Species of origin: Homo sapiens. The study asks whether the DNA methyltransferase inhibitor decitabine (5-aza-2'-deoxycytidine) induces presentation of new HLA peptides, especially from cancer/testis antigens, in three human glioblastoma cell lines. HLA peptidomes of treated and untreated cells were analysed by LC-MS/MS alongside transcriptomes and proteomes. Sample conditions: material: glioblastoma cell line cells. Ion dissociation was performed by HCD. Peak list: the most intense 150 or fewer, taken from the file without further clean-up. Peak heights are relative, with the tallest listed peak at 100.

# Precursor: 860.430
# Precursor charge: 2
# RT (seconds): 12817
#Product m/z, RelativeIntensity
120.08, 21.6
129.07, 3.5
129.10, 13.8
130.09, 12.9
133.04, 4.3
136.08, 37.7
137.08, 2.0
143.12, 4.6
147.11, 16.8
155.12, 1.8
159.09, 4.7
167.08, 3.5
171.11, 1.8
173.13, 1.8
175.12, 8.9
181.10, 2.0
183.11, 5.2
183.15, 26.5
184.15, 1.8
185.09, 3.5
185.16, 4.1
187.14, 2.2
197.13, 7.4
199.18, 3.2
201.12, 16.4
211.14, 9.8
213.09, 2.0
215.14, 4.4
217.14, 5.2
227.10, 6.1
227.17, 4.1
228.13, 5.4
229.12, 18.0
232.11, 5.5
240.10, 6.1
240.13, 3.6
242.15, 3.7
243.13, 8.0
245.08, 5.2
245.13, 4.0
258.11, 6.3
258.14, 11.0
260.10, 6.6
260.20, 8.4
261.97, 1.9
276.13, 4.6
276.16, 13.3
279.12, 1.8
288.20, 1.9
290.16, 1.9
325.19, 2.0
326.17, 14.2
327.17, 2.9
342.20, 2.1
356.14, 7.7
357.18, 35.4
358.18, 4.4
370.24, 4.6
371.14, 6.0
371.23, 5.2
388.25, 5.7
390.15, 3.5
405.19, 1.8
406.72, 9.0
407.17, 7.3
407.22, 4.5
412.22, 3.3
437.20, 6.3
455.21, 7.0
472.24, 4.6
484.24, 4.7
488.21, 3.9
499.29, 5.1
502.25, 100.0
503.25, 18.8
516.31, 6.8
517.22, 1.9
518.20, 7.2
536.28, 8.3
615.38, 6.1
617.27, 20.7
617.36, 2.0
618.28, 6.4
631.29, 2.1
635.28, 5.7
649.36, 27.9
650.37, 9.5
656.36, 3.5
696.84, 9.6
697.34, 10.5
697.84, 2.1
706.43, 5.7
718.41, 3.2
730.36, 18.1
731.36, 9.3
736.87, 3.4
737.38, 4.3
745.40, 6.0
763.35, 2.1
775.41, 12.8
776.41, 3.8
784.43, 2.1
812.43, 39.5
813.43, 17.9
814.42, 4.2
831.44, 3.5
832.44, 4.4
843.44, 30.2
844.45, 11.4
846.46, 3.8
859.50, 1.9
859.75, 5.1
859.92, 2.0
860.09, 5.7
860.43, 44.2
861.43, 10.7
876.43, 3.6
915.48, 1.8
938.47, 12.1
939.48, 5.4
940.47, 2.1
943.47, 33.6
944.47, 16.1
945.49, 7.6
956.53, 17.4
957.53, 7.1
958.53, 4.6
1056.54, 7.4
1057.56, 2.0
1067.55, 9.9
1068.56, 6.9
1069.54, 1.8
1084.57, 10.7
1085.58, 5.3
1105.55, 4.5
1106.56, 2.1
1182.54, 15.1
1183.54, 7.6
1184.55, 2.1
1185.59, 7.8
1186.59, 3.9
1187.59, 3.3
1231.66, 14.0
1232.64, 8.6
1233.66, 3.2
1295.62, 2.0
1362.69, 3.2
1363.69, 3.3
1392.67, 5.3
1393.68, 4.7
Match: VEQMFQILLDPEEK selected as M+1 - 0.90
Elemental formula: C77H123N17O25S | Calculated mass: 1717.8597 Da | Explained intensity: 45% | Backbone bonds with an ion: 12 of 13 | Stretches of unproven order: V1-E2
Explained peaks:
imm. F	120.08
y1-H2O	129.10
y1-NH3	130.09
y1	147.11
internal-DP-CO	185.09
internal-IL-CO	199.18
a2	201.12
internal-DP	213.09
internal-PE	227.10
internal-IL	227.17
b2	229.12
internal-QM-CO	232.11
internal-EQ-H2O	240.10
internal-QI	242.15
internal-EQ	258.11
y2-H2O	258.14
internal-QM	260.10
internal-FQ	276.13
y2	276.16
internal-MF	279.12
internal-LDP	326.17
internal-LDP iso1	327.17
internal-LLD	342.20
internal-PEE	356.14
b3	357.18
b3 iso1	358.18
y3	405.19
internal-QMF	407.17
internal-LDPE	455.21
y4-H2O	484.24
b4	488.21
y4	502.25
y4 iso1	503.25
y5	617.27
y5 iso1	618.28
b5	635.28
y6	730.36
y6 iso1	731.36
y12-H2O++	736.87
y12-H2O++ iso1	737.38
b6	763.35
y7	843.44
y7 iso1	844.45
b7	876.43
y8	956.53
y8 iso1	957.53
y8 iso2	958.53
y9-NH3	1067.55
y9-NH3 iso1	1068.56
y10	1231.66
y11	1362.69
y11 iso1	1363.69